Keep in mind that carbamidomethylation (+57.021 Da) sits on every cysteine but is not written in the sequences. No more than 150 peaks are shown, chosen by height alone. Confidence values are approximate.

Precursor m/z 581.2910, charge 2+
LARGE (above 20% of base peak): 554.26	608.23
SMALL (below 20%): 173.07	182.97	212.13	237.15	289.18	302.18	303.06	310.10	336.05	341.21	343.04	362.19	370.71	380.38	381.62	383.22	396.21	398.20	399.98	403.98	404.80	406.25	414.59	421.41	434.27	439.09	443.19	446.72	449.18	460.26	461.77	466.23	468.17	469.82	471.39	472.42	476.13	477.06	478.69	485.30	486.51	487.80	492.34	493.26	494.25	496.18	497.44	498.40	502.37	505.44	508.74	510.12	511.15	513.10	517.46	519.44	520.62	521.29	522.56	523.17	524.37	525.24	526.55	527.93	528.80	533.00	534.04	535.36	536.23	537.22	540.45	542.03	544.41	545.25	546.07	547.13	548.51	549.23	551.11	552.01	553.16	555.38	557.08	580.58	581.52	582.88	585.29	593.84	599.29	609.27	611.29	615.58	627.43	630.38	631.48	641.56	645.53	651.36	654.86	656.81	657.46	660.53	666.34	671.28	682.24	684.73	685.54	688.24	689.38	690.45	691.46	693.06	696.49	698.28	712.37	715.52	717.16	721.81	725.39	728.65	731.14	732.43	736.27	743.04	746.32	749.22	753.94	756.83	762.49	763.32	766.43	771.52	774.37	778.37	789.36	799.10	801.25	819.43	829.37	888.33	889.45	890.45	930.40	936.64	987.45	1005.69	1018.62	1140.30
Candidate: (fo)-NPRPDPGPAGR - 0.80
Observed mass: 1160.567 Da
Ions assigned: 554.26 y6; 396.21 b3; 608.23 b5; 762.49 b7; 536.23 y6-18; 555.38 y6+i; 609.27 b5+i; 763.32 b7+i

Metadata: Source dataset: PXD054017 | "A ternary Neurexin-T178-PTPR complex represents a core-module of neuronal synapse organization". Species listed for the study: Mus musculus and Rattus norvegicus. Recorded for this sample: material: brain membrane fraction; treatment: affinity purification with anti-GBRA1; method: Orbitrap Elite, CID top10. Digested with trypsin. Fragment ions were generated by CID. Low-resolution MS/MS; allow 0.5 m/z on fragment masses.